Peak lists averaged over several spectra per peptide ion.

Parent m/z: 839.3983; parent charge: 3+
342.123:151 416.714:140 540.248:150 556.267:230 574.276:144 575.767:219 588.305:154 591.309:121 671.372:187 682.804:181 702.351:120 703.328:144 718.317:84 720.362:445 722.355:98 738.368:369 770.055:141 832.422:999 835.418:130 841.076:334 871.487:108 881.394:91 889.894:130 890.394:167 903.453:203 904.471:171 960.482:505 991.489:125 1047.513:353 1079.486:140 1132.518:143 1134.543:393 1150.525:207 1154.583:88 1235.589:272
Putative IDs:
* QLTFTFPEDAMTSSGAPFWSAPK (almost certain)
Modifications: none
Elemental formula: C116H166N26O35S
Share of listed intensity explained: 70%
Bond coverage: 12 of 22
Residues the ladder does not order: Q1-T5, E8-D9, P17-F18, W19-K23
Assignments:
588.305 → y5
832.422 → y7
416.714 → y7 2+
903.453 → y8
960.482 → y9
1047.513 → y10
1134.543 → y11
1235.589 → y12
889.894 → y17 2+
591.309 → b5
738.368 → b6
835.418 → b7
1079.486 → b9
1150.525 → b10
574.276 → b5-NH3
720.362 → b6-H2O
1132.518 → b10-H2O
342.123 → PED internal
890.394 → y17 2+ isotope
904.471 → y8 isotope

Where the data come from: The sample was obtained from Zea mays. The peptide ions were fragmented by CID.